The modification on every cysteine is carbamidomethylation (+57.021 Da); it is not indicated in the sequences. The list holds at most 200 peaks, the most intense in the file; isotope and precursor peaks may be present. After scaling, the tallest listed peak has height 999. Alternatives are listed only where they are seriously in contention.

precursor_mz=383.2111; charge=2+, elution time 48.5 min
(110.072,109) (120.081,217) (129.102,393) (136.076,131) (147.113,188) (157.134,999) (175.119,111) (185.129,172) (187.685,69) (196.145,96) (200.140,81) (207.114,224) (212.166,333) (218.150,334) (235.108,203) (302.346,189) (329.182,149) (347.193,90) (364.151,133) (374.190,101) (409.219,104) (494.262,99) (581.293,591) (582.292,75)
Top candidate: ALSFEAK (almost certain, 99%)
Modifications: none
Calculated mass: 764.4069 Da
Precursor error: +1.0 ppm
Share of listed intensity explained: 76%
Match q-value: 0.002
Organism: Saccharomyces cerevisiae
Residues the ladder does not order: A1-L2
Fragment matches: 120.081 (immonium F), 129.102 (y1-H2O), 147.113 (y1), 157.134 (a2), 185.129 (b2), 200.140 (y2-H2O), 207.114 (internal-SF-CO), 218.150 (y2), 235.108 (internal-SF), 329.182 (y3-H2O), 347.193 (y3), 364.151 (internal-SFE), 494.262 (y4), 581.293 (y5), 582.292 (y5 iso1)

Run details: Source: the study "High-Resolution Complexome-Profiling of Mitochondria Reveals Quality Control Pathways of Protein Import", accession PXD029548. The sample was obtained from Saccharomyces cerevisiae. The sample: material: isolated mitochondria; extract: digitonin-solubilised protein complexes, blue native gel slice; fraction: gel slice 113. Proteins were proteolysed with trypsin. Which instrument? Orbitrap Exploris 480.